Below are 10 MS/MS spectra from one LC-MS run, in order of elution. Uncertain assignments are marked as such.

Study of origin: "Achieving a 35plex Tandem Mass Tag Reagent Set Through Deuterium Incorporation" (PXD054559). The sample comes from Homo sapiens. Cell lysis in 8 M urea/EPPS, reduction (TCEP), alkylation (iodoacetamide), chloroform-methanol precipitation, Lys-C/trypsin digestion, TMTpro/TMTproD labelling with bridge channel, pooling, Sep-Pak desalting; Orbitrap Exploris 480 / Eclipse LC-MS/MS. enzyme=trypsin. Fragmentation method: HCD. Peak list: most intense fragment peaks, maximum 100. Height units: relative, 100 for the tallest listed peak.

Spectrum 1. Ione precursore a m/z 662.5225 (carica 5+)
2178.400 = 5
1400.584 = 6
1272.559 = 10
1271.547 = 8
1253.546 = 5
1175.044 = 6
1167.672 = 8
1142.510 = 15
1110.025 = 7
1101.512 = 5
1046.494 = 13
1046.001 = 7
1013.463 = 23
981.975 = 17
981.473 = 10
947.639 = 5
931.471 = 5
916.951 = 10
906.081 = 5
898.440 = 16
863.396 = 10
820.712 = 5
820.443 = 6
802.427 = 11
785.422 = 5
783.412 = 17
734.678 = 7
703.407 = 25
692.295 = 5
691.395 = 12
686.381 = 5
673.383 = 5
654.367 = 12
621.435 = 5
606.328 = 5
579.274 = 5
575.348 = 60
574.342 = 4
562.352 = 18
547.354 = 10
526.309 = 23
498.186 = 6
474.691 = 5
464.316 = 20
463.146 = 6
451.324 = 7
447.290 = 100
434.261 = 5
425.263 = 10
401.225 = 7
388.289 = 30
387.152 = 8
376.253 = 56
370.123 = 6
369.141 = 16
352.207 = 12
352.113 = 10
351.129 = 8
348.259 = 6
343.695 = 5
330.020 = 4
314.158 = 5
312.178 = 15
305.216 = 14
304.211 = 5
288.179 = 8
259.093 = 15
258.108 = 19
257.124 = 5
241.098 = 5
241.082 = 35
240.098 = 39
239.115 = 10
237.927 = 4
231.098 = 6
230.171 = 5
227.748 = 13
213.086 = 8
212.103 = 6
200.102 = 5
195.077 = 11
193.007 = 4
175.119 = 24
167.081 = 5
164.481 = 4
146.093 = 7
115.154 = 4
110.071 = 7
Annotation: 110.071 is immonium H, 175.119 is y_1, 200.102 is internal AQ, 231.098 is internal EE-CO, 240.098 is internal QE-H2O, 241.082 is internal EE-H2O, 257.124 is internal QQ, 258.108 is internal QE, 259.093 is internal EE, 305.216 is whole tag, 312.178 is y_2, 348.259 is a_1, 369.141 is internal QEE-H2O, 376.253 is b_1, 387.152 is internal QEE, 425.263 is y_3, 447.290 is b_2, 526.309 is y_4, 547.354 is a_3, 562.352 is internal EK(+304.21), 575.348 is b_3, 654.367 is y_5, 673.383 is internal EEK(+304.21)-H2O, 686.381 is b_4-NH3, 691.395 is internal EEK(+304.21), 692.295 is y_11-NH3 2+, 703.407 is b_4, 783.412 is y_6, 820.443 is internal EEK(+304.21)E, 898.440 is y_7, 916.951 is y_12 2+, 981.473 is y_13 2+, 981.975 is y_13 2+ isotope, 1013.463 is y_8, 1046.001 is y_14 2+, 1046.494 is y_14 2+ isotope, 1101.512 is y_15-NH3 2+, 1110.025 is y_15 2+, 1142.510 is y_9, 1253.546 is y_10-H2O, 1271.547 is y_10, 1272.559 is y_10 isotope, 1400.584 is y_11
Rank 1: (+304.21)-AAQQQEEQEEK(+304.21)EEEDDEQTLHR as its M+1 isotope, probability 98%
Elemental formula: C123[13C]14H217N35[15N]4O55
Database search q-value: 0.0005
Protein's organism: Homo sapiens
Residues whose order the peaks leave open: Q5-E7

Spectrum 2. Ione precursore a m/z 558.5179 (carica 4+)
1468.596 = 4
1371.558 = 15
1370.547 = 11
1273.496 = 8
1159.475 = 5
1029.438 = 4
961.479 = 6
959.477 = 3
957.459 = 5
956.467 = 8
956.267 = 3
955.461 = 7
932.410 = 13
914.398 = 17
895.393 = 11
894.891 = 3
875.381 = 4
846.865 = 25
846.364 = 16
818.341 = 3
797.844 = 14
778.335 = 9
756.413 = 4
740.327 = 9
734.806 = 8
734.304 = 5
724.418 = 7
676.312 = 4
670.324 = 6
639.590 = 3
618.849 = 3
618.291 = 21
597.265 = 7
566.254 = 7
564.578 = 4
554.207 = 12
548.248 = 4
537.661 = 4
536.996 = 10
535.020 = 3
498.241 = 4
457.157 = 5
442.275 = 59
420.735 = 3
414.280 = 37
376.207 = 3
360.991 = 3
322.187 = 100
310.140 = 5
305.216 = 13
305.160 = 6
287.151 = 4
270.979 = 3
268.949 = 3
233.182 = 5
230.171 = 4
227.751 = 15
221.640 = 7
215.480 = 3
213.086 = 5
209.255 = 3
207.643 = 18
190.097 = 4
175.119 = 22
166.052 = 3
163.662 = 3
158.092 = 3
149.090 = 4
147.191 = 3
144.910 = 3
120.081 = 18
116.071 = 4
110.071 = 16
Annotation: 110.071 is immonium H, 120.081 is immonium F, 158.092 is y_1-NH3, 175.119 is y_1, 213.086 is internal PD, 221.640 is b_1 2+, 305.160 is y_2-NH3, 305.216 is whole tag, 310.140 is internal PPD, 322.187 is y_2, 376.207 is b_4 2+, 414.280 is a_1, 442.275 is b_1, 457.157 is internal PDED, 498.241 is b_6 2+, 548.248 is y_4-H2O, 554.207 is internal PPDED, 564.578 is y_14 3+, 566.254 is y_4, 618.291 is y_10 2+, 740.327 is y_12 2+, 778.335 is y_6, 797.844 is y_13 2+, 846.364 is y_14 2+, 846.865 is y_14 2+ isotope, 875.381 is y_7, 894.891 is y_15 2+, 895.393 is y_15 2+ isotope, 914.398 is y_8-H2O, 932.410 is y_8
Rank 1: (+304.21)-HPPDEDFRGPPDEDFR as its M+1 isotope, probability 99%
Elemental formula: C92[13C]7H141N25[15N]2O32
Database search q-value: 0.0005
Protein's organism: Homo sapiens
Residues whose order the peaks leave open: E5-D6, F7-R8, P11-D12, E13-D14

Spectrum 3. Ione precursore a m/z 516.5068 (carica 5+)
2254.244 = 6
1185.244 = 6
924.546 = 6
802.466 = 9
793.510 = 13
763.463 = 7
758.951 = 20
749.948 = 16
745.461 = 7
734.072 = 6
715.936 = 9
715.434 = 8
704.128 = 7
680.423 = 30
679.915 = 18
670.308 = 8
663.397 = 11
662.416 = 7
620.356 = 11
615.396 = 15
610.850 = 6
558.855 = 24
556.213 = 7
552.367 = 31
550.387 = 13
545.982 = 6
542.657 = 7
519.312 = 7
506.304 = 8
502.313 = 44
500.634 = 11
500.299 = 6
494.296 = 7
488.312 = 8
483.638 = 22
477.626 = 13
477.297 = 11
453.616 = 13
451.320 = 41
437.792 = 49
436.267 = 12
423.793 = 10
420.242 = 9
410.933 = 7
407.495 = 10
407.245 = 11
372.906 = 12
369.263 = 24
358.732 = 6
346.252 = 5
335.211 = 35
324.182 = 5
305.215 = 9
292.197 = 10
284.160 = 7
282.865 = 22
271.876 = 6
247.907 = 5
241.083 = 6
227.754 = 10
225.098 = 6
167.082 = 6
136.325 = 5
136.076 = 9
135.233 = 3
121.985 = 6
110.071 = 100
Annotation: 110.071 is immonium H, 225.098 is internal SH, 292.197 is b_2 3+, 305.215 is whole tag, 335.211 is b_3 3+, 369.263 is b_1 2+, 372.906 is b_4 3+, 437.792 is b_2 2+, 451.320 is y_1, 453.616 is b_6 3+, 477.297 is b_7 3+, 502.313 is b_3 2+, 506.304 is b_8 3+, 552.367 is y_2, 558.855 is b_4 2+, 615.396 is b_5 2+, 662.416 is y_3-H2O, 663.397 is y_3-NH3, 679.915 is b_6 2+, 680.423 is y_3, 715.434 is b_7 2+, 715.936 is b_7 2+ isotope, 749.948 is b_8-H2O 2+, 758.951 is b_8 2+, 793.510 is y_4, 924.546 is y_5
Rank 1: (+304.21)-K(+304.21)HEILEASHMIQTK(+304.21) as its M+1 isotope, probability 99%
Elemental formula: C96[13C]21H196N24[15N]6O31S
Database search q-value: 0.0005
Protein's organism: Homo sapiens
Residues whose order the peaks leave open: none

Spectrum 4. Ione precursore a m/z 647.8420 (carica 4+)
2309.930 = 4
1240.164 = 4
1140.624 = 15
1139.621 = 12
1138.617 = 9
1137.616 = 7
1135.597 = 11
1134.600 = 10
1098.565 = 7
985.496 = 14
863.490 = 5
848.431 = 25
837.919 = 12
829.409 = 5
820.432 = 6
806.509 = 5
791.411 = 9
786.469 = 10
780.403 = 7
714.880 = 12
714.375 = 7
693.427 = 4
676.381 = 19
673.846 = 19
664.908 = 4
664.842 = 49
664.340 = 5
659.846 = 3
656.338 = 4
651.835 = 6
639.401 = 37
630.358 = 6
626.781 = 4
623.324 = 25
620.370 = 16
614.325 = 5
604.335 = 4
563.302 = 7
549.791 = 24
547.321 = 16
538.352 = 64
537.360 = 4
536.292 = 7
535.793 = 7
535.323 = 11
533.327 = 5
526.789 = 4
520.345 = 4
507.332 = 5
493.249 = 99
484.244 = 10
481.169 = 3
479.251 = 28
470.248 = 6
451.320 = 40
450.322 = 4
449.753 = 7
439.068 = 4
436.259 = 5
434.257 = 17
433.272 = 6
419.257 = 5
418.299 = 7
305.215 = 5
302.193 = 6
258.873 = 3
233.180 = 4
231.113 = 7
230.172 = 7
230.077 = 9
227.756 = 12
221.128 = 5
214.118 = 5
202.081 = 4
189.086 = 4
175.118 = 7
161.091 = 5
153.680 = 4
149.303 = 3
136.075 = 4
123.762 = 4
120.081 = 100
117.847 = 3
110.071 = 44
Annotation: 110.071 is immonium H, 120.081 is immonium F, 161.091 is internal TS-CO, 189.086 is internal TS, 202.081 is internal ND-CO, 214.118 is internal VN, 230.077 is internal ND, 305.215 is whole tag, 434.257 is b_1, 451.320 is y_1, 484.244 is b_6-H2O 2+, 493.249 is b_6 2+, 520.345 is y_2-H2O, 538.352 is y_2, 549.791 is b_7 2+, 563.302 is y_7-H2O 2+, 614.325 is b_8-H2O 2+, 623.324 is b_8 2+, 639.401 is y_3, 664.842 is b_9-H2O 2+, 673.846 is b_9 2+, 676.381 is b_3, 714.375 is b_10-H2O 2+, 714.880 is b_10-H2O 2+ isotope, 780.403 is b_11 2+, 786.469 is y_4, 791.411 is b_4, 820.432 is a_5, 829.409 is b_12-NH3 2+, 837.919 is b_12 2+, 848.431 is b_5, 985.496 is b_6
Rank 1: (+304.21)-EIEN(+0.98)GHIFTVNDQFTSK(+304.21), probability 99%
Elemental formula: C103[13C]14H180N24[15N]4O37
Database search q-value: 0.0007
Protein's organism: Homo sapiens
Residues whose order the peaks leave open: I2-E3, V10-N11

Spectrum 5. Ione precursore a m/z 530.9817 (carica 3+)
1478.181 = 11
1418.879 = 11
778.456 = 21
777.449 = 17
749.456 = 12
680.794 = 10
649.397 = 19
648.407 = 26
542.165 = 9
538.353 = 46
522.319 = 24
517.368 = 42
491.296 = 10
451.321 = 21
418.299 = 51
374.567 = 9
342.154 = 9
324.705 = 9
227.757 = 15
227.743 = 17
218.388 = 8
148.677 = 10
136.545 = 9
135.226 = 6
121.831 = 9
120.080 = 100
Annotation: 120.080 is immonium F, 324.705 is y_3-H2O 2+, 418.299 is b_1, 451.321 is y_1, 517.368 is b_2, 538.353 is y_2, 648.407 is b_3, 749.456 is a_4, 777.449 is b_4, 778.456 is b_4 isotope
Rank 1: (+304.21)-LVMEFQSK(+304.21) as its M+1 isotope, probability 99%
Elemental formula: C60[13C]14H122N12[15N]4O19S
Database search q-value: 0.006
Protein's organism: Homo sapiens
Residues whose order the peaks leave open: F5-Q6

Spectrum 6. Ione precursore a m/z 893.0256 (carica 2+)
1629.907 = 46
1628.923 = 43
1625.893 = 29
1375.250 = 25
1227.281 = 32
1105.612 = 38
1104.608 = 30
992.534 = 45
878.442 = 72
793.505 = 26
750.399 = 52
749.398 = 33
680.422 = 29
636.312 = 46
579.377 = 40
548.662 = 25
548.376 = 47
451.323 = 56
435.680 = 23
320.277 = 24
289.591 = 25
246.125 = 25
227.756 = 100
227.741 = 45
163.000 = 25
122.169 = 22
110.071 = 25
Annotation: 451.323 is y_1, 579.377 is y_3, 636.312 is b_3, 680.422 is y_4, 749.398 is b_4, 750.399 is b_4 isotope, 793.505 is y_5, 878.442 is b_5, 1104.608 is b_7, 1105.612 is b_7 isotope
Rank 1: (+304.21)-DSEIELLTAGK(+304.21) as its M+1 isotope, probability 90%
Elemental formula: C66[13C]14H136N14[15N]4O26
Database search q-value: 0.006
Protein's organism: Homo sapiens
Residues whose order the peaks leave open: D1-E3, A9-G10

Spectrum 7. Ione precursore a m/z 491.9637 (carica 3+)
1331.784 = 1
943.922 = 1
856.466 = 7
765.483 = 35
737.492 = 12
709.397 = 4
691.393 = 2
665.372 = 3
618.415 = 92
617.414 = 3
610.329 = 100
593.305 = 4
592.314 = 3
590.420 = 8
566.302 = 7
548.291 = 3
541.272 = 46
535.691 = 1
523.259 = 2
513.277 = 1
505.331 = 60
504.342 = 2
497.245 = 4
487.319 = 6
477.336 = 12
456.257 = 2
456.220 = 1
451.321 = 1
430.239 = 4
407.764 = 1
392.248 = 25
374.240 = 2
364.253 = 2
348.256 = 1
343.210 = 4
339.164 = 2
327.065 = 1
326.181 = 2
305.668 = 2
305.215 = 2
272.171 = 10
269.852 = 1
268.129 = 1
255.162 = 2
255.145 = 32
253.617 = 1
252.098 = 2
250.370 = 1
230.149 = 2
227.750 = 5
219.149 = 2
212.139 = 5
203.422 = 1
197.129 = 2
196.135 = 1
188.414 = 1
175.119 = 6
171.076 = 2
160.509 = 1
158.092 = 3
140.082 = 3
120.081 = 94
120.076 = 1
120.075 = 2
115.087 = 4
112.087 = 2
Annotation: 112.087 is immonium R-NH3, 120.081 is immonium F, 158.092 is y_1-NH3, 171.076 is internal T(-18.01)S, 175.119 is y_1, 197.129 is internal VP, 255.145 is y_2-NH3, 268.129 is internal PT(-18.01)S, 272.171 is y_2, 305.215 is whole tag, 305.668 is y_6 2+, 326.181 is y_3-NH3, 339.164 is internal PT(-18.01)SA, 343.210 is y_3, 364.253 is a_1, 392.248 is b_1, 430.239 is y_4, 477.336 is a_2, 487.319 is b_2-H2O, 505.331 is b_2, 513.277 is y_5, 590.420 is a_3, 592.314 is y_6-H2O, 593.305 is y_6-NH3, 610.329 is y_6, 618.415 is b_3, 691.393 is y_7-H2O, 709.397 is y_7, 737.492 is a_4, 765.483 is b_4, 856.466 is y_8
Rank 1: (+304.21)-SILFVPT(-18.01)SAPR, probability 85%
Elemental formula: C63[13C]7H113N15[15N]2O17
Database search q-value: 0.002
Protein's organism: Homo sapiens
Residues whose order the peaks leave open: none

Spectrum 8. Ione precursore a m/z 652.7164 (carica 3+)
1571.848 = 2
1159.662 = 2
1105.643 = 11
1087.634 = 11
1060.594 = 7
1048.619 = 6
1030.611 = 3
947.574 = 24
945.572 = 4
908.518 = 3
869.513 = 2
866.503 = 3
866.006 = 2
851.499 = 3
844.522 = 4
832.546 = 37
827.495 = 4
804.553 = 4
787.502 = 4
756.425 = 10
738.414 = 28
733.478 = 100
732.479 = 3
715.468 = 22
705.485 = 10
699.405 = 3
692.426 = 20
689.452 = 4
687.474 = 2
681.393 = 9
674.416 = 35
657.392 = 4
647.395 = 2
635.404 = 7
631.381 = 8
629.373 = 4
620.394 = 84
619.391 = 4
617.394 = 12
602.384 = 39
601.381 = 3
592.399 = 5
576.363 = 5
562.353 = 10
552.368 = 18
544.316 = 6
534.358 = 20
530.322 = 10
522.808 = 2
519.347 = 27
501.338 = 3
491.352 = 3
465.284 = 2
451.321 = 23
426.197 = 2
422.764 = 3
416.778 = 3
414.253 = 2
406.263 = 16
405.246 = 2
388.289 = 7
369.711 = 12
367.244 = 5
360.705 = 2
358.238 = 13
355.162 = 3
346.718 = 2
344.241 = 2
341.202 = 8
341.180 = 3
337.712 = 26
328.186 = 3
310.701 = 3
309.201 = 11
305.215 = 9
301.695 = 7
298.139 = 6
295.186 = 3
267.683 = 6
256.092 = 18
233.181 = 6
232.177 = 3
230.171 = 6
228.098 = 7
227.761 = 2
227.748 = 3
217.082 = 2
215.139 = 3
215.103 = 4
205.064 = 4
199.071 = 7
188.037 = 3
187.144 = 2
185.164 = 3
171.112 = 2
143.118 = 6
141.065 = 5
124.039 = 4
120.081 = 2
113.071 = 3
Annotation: 143.118 is internal GI-CO, 171.112 is internal GI, 187.144 is internal LT-CO, 199.071 is internal DT-H2O, 205.064 is internal GM(+15.99), 215.103 is internal VD, 215.139 is internal LT, 217.082 is internal DT, 267.683 is y_2 2+, 305.215 is whole tag, 309.201 is y_3-CH4SO 2+, 328.186 is internal IVD, 337.712 is y_4-CH4SO 2+, 341.202 is y_3 2+, 360.705 is y_4-H2O 2+, 369.711 is y_4 2+, 406.263 is b_1, 451.321 is y_1, 491.352 is a_2, 501.338 is b_2-H2O, 519.347 is b_2, 534.358 is y_2, 592.399 is a_3, 602.384 is b_3-H2O, 617.394 is y_3-CH4SO, 620.394 is b_3, 631.381 is prec-CH4SO 3+, 674.416 is y_4-CH4SO, 681.393 is y_3, 705.485 is a_4, 715.468 is b_4-H2O, 733.478 is b_4, 738.414 is y_4, 787.502 is y_5-CH4SO, 804.553 is a_5, 832.546 is b_5, 844.522 is y_6-CH4SO, 851.499 is y_5, 908.518 is y_6, 945.572 is y_7-CH4SO, 947.574 is b_6, 1030.611 is b_7-H2O, 1048.619 is b_7, 1060.594 is y_8-CH4SO, 1087.634 is b_8-H2O, 1105.643 is b_8, 1159.662 is y_9-CH4SO
Rank 1: (+304.21)-TLTIVDTGIGM(+15.99)T(-18.01)K(+304.21), probability 70%

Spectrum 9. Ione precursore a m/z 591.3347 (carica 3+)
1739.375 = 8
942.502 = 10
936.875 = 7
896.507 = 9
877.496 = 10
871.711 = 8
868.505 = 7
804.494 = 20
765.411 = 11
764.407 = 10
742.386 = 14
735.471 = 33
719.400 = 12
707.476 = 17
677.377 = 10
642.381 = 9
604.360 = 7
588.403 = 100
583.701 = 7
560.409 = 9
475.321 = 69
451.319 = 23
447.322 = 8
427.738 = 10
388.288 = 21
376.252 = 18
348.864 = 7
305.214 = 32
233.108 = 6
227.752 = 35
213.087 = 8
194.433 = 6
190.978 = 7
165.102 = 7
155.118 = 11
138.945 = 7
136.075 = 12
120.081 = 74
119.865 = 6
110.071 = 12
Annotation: 120.081 is immonium F, 305.214 is whole tag, 376.252 is b_1, 447.322 is a_2, 451.319 is y_1, 475.321 is b_2, 560.409 is a_3, 588.403 is b_3, 677.377 is y_3, 707.476 is a_4, 735.471 is b_4, 764.407 is y_4, 877.496 is y_5
Rank 1: (+304.21)-AVLFC(+57.02)LSED(-18.01)K(+304.21), probability 35% or (+304.21)-AVLFC(+57.02)LSE(-18.01)DK(+304.21), probability 30% or (+304.21)-AVLFC(+57.02)LS(-18.01)EDK(+304.21), probability 25%
The fragments leave the site open.
Protein's organism: Homo sapiens

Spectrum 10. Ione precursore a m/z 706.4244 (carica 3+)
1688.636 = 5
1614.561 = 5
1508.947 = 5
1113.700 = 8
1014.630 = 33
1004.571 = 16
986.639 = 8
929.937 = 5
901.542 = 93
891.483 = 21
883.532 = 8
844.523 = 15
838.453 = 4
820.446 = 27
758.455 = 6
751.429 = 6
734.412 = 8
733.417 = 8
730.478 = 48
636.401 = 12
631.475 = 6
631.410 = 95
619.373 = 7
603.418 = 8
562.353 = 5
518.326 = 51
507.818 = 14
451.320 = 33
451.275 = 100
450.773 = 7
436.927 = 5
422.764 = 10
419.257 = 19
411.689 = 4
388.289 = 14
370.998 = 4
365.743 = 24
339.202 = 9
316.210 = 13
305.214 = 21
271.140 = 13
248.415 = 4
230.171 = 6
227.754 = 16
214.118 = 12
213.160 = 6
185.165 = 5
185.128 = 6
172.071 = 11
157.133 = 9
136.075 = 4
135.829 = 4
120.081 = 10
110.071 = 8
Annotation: none made
Rank 1: unassigned